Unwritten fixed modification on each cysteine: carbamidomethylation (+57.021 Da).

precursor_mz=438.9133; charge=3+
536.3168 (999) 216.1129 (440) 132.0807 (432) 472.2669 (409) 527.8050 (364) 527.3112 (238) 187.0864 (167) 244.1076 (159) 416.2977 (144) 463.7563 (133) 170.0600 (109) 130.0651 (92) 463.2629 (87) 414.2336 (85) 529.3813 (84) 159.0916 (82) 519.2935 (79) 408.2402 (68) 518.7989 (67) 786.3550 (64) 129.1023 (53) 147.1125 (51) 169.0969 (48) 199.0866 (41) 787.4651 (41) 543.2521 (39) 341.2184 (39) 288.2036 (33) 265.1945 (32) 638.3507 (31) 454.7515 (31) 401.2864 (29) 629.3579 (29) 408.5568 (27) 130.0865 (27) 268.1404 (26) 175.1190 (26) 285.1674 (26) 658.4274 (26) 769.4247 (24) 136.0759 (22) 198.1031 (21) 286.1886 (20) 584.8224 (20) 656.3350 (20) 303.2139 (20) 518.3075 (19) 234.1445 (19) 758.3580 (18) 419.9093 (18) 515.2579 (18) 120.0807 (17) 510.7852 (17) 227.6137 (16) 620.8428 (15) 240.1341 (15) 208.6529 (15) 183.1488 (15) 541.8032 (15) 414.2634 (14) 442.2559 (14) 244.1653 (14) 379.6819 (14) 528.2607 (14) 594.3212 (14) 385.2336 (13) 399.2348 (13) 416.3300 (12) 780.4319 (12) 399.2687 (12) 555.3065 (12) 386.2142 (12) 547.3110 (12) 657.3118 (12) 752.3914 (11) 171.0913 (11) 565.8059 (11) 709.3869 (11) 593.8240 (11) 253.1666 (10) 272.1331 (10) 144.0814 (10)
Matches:
1. GWQREEILRK - 0.99
Precursor mass error: -1.8 ppm
Bond coverage: 8 of 9
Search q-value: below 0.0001
Organism: Trichoplusia ni
Precursor neutral mass: 1313.718 Da
Marked peaks:
129.1023: y1-H2O+
130.0865: y1-NH3+
147.1125: y1+
159.0916: immonium W
208.6529: y3++
216.1129: a2+
244.1076: b2+
265.1945: y4++
285.1674: int. QR
286.1886: y2-NH3+
303.2139: y2+
385.2336: y6-H2O++
399.2687: y3-NH3+
416.2977: y3+
419.9093: y9+++
527.3112: y8-H2O++
527.8050: y8-NH3++
529.3813: y4+
536.3168: y8++
543.2521: int. QREE
620.8428: y9-NH3++
629.3579: y9++
657.3118: b5+
658.4274: y5+
758.3580: a6+
786.3550: b6+
787.4651: y6+

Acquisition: Sampled organism(s): Trichoplusia ni. Experimental condition: strain: High Five cells; material: purified recombinant human UBR4/KCMF1/CALM1 complex with copurified insect proteins; extract: HisTrap affinity and size-exclusion purification. Enzymatic digestion was performed using trypsin. These are HCD spectra acquired on Orbitrap Exploris 480.